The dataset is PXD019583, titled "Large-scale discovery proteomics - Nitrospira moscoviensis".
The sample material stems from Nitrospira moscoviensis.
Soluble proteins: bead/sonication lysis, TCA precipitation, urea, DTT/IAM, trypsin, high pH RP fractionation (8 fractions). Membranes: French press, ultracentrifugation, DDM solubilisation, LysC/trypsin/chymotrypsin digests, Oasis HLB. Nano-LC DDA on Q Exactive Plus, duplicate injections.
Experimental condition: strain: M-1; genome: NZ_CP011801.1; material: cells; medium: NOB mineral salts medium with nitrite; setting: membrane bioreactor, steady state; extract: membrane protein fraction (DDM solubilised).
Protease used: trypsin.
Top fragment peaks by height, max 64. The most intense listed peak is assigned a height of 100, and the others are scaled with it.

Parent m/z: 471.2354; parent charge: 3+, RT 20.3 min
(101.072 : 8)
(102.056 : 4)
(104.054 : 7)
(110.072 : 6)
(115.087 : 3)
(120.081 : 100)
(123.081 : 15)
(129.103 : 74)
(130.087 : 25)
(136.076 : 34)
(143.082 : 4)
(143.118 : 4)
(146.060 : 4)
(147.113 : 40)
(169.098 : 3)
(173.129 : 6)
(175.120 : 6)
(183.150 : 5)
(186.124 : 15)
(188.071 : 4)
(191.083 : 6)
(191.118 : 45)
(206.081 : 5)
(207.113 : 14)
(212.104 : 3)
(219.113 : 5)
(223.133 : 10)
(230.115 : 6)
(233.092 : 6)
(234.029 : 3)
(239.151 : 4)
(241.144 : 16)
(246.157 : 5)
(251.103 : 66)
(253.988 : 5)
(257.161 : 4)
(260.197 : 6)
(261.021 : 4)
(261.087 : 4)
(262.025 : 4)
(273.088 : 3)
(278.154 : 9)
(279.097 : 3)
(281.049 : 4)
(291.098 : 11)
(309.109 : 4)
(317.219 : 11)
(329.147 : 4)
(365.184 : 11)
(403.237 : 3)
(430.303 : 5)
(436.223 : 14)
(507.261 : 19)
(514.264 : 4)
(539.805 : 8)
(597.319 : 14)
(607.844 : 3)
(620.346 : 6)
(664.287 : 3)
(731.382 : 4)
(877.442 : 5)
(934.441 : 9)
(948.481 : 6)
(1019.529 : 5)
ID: DYGKAEQLAASMK
Chance of being right: 0.99
PTMs: none | Calculated mass: 1410.6813 Da | Error: +2.2 ppm | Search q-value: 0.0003 | Organism: Nitrospira moscoviensis | Observed mass: 1410.684 Da | Order not shown by the fragments: D1-Y2, G3-K4
Fragment assignments:
147.113,y(1)
278.154,y(2)
365.184,y(3)
436.223,y(4)
507.261,y(5)
620.346,y(6)
877.442,y(8)
948.481,y(9)
279.097,b(2)
664.287,b(6)
129.103,y(1)-H2O
130.087,y(1)-NH3
731.382,y(7)-NH3
261.087,b(2)-H2O
251.103,a(2)
212.104,AAS-H2O internal
230.115,AAS internal
257.161,GKA internal
329.147,AEQ internal
101.072,Q immonium
102.056,E immonium
104.054,M immonium
136.076,Y immonium